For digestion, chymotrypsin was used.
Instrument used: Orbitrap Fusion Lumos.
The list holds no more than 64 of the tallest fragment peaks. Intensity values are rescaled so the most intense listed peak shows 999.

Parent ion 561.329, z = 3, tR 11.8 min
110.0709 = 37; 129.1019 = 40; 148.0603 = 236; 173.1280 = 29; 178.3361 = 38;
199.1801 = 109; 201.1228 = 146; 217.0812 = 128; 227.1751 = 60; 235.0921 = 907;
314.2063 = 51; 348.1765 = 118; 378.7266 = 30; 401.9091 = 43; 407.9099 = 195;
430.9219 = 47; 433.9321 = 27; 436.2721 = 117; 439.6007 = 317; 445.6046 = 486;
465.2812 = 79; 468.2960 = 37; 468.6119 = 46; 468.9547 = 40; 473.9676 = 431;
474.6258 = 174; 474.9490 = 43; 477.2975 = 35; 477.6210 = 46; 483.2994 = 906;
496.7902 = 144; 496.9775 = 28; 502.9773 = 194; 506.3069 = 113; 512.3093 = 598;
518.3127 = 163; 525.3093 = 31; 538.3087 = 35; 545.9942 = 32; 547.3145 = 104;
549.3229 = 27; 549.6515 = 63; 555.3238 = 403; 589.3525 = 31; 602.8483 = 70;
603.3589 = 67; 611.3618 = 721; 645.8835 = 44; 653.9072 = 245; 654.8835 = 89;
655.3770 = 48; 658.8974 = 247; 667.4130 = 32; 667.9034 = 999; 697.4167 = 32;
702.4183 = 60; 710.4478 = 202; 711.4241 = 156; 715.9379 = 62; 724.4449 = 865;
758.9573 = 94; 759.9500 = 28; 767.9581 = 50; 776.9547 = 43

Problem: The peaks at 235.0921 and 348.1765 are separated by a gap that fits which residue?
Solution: Observed 113.0844, residue mass 113.0841, matched to leucine or isoleucine (L/I).

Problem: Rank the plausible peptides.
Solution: RVKSREVHTKIISE (99%)

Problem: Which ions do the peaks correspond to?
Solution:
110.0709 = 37 imm(H); 129.1019 = 40 unassigned; 148.0603 = 236 y1; 173.1280 = 29 int IS-28; 178.3361 = 38 unassigned;
199.1801 = 109 int II-28; 201.1228 = 146 int IS; 217.0812 = 128 y2-18; 227.1751 = 60 int II; 235.0921 = 907 y2;
314.2063 = 51 b5^2+; 348.1765 = 118 y3; 378.7266 = 30 b6^2+; 401.9091 = 43 unassigned; 407.9099 = 195 unassigned;
430.9219 = 47 unassigned; 433.9321 = 27 unassigned; 436.2721 = 117 unassigned; 439.6007 = 317 unassigned; 445.6046 = 486 unassigned;
465.2812 = 79 unassigned; 468.2960 = 37 unassigned; 468.6119 = 46 unassigned; 468.9547 = 40 unassigned; 473.9676 = 431 unassigned;
474.6258 = 174 unassigned; 474.9490 = 43 unassigned; 477.2975 = 35 unassigned; 477.6210 = 46 unassigned; 483.2994 = 906 unassigned;
496.7902 = 144 b8^2+; 496.9775 = 28 unassigned; 502.9773 = 194 unassigned; 506.3069 = 113 unassigned; 512.3093 = 598 unassigned;
518.3127 = 163 unassigned; 525.3093 = 31 unassigned; 538.3087 = 35 b9-18^2+; 545.9942 = 32 unassigned; 547.3145 = 104 b9^2+;
549.3229 = 27 unassigned; 549.6515 = 63 unassigned; 555.3238 = 403 prec-18^3+; 589.3525 = 31 y5; 602.8483 = 70 b10-17^2+;
603.3589 = 67 unassigned; 611.3618 = 721 b10^2+; 645.8835 = 44 unassigned; 653.9072 = 245 unassigned; 654.8835 = 89 unassigned;
655.3770 = 48 unassigned; 658.8974 = 247 b11-18^2+; 667.4130 = 32 unassigned; 667.9034 = 999 b11^2+; 697.4167 = 32 unassigned;
702.4183 = 60 unassigned; 710.4478 = 202 unassigned; 711.4241 = 156 unassigned; 715.9379 = 62 b12-17^2+; 724.4449 = 865 b12^2+;
758.9573 = 94 b13-18^2+; 759.9500 = 28 unassigned; 767.9581 = 50 b13^2+; 776.9547 = 43 unassigned

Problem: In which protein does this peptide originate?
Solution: Myosin-1 (MYH1, P12882), residues 1925 to 1938.

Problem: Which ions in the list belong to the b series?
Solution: b5, b6, b8, b9, b10, b11, b12 and b13.

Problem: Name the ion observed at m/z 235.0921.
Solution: That's y2 at m/z 235.0921, in other words the last 2 residues (SE), charge 1+.